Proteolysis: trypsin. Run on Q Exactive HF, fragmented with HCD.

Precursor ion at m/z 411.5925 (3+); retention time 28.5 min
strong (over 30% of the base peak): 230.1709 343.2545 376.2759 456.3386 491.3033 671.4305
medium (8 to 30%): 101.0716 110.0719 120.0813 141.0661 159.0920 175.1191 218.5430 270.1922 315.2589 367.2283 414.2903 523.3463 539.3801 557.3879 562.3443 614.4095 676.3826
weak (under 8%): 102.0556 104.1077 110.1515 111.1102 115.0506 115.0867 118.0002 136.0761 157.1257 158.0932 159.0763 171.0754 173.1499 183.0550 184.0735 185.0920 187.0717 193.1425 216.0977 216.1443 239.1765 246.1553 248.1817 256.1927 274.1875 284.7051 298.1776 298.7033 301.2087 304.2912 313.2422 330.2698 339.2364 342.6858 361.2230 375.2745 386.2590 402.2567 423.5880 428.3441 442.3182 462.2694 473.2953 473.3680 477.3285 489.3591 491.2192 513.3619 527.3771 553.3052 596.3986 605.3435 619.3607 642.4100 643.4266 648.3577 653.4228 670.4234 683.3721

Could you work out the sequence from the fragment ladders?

With a charge of 3+, the precursor at m/z 411.5925 amounts to 1231.756 Da as a neutral molecule.

y series (read from the C-terminus; start 19.018, water plus a proton):
y1 376.2759: +357.2581 = K(+229.16)
y2 491.3033: +115.0274 = D
y3 562.3443: +71.0410 = A
y4 619.3607: +57.0164 = G
y5 676.3826: +57.0219 = G
Between the last y ion and the whole peptide (MH+): 556.38 = unidentified residues

b-ion series, N-terminus onward, starting at 1.007 (a proton):
b1 343.2545: +342.2472 = L/I with the terminal +229.16
b2 456.3386: +113.0841 = L/I
b3 557.3879: +101.0493 = T
b4 614.4095: +57.0216 = G
b5 671.4305: +57.0210 = G
How far from the last b ion to MH+ minus water? 543.32 = possibly K(+229.16) + W

Sequence matched: (+229.16)-ILTGGADK(+229.16) (theoretical mass 1231.754 Da). Note that the steps do not separate L from I.

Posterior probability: 99%
Identified fragments: y1 at 376.2759, y2 at 491.3033, y2 2+ at 246.1553, y3 at 562.3443, y4 at 619.3607, y5 at 676.3826, b1 at 343.2545, b2 at 456.3386, b3 at 557.3879, b4 at 614.4095, b5 at 671.4305, y2-H2O at 473.2953, b3-H2O at 539.3801, b4-H2O at 596.3986, b5-H2O at 653.4228, a1 at 315.2589, a2 at 428.3441, int. GG at 115.0506, int. TG-H2O at 141.0661, int. TG at 159.0763, int. AD at 187.0717, int. TGG at 216.0977, whole tag at 230.1709